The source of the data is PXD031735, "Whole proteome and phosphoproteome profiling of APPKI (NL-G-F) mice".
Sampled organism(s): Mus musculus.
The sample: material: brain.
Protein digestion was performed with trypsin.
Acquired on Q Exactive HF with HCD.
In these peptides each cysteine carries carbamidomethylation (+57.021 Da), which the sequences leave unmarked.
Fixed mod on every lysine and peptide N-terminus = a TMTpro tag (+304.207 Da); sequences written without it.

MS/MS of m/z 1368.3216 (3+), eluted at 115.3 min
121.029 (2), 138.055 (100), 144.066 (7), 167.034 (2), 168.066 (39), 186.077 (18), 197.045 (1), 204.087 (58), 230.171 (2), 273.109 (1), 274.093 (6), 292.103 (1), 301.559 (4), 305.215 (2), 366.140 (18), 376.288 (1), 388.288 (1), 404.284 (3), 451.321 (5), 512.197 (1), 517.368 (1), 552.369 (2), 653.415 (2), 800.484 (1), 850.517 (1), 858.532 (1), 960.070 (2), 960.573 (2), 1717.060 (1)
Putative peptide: VLTLANFTTK with an N-glycan of about 2385 Da, composition not settled, taking the precursor as the M+2 isotope peak
Conf.: strong
Matched peaks:
mz,ion
138.055,HexNAc fragment
144.066,HexNAc fragment
168.066,HexNAc-2H2O
186.077,HexNAc-H2O
204.087,HexNAc
305.215,cleaved tag
366.140,HexHexNAc
376.288,a_1
404.284,b_1
451.321,y_1
512.197,HexHexNAcFuc
517.368,b_2
552.369,y_2
653.415,y_3
800.484,y_4
858.532,Y0 2+
960.070,Y1 2+
960.573,Y1 2+ 13C